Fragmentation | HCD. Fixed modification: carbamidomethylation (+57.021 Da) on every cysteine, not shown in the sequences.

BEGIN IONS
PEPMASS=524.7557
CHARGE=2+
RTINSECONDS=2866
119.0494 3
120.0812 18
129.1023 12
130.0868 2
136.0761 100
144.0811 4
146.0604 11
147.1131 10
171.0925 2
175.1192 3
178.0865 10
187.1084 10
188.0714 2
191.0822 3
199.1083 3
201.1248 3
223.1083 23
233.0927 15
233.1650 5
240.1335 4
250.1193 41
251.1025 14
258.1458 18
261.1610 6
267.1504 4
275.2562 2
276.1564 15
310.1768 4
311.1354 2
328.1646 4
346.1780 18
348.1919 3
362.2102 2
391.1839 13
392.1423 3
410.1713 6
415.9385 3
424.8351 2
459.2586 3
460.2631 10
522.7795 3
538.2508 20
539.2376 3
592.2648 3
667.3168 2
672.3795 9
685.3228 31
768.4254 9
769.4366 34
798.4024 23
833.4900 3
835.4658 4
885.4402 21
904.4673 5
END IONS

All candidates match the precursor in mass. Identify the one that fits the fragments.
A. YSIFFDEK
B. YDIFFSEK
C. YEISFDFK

Candidate A. How many b and y ions match? 8 for A, 3 for B and 2 for C.

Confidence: 99%
Fragment assignments:
120.0812  imm. F
129.1023  y1-H2O
130.0868  y1-NH3
136.0761  imm. Y
147.1131  y1
201.1248  internal SI
223.1083  a2
233.0927  b2-H2O
233.1650  internal IF-CO
251.1025  b2
258.1458  y2-H2O
261.1610  internal IF
276.1564  y2
346.1780  b3-H2O
348.1919  internal SIF
391.1839  y3
410.1713  internal FFD
538.2508  y4
667.3168  y5-H2O
685.3228  y5
798.4024  y6
885.4402  y7